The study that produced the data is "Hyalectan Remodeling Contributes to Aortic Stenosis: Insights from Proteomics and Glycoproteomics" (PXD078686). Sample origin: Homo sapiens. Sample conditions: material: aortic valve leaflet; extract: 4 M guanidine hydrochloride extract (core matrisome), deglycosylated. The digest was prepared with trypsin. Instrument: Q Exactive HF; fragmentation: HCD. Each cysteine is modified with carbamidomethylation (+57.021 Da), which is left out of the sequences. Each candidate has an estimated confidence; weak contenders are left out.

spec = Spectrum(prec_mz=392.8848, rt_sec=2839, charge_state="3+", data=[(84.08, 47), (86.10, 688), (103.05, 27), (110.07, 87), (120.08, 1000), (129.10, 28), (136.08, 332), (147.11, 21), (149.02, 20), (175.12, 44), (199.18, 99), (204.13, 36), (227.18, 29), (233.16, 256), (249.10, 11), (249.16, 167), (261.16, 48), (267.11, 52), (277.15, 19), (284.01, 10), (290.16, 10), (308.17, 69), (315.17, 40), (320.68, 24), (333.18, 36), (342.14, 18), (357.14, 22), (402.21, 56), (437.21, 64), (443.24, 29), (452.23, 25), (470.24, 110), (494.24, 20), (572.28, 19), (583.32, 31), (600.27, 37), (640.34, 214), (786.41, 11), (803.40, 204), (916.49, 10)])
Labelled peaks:
y1 +K 147.11
y2 +G 204.13
y3 +E 333.18
y4 +H 470.24
y5 +L 583.32
y6 +G 640.34
y6²⁺ 320.68
y7 +Y 803.40
y7²⁺ 402.21
y8 +L 916.49
b2 +FL 261.16
y1-H2O 129.10
y3-H2O 315.17
y4-H2O 452.23
a2 233.16
internal-LL-CO 199.18
internal-LL 227.18
internal-HE-H2O 249.10
internal-LY-CO 249.16
internal-HE 267.11
internal-LY 277.15
internal-GLH 308.17
internal-GLHE 437.21
immonium K-NH3 84.08
immonium L/I 86.10
immonium H 110.07
immonium F 120.08
immonium Y 136.08
Shortlist:
1. FLLYGLHEGK [confident, 99%]
PTMs: none; Formula: C57H85N13O14; Calculated mass: 1175.6339 Da; Intensity explained: 93%; Measured neutral mass: 1175.633 Da; Order not fixed by the main ion series: F1-L2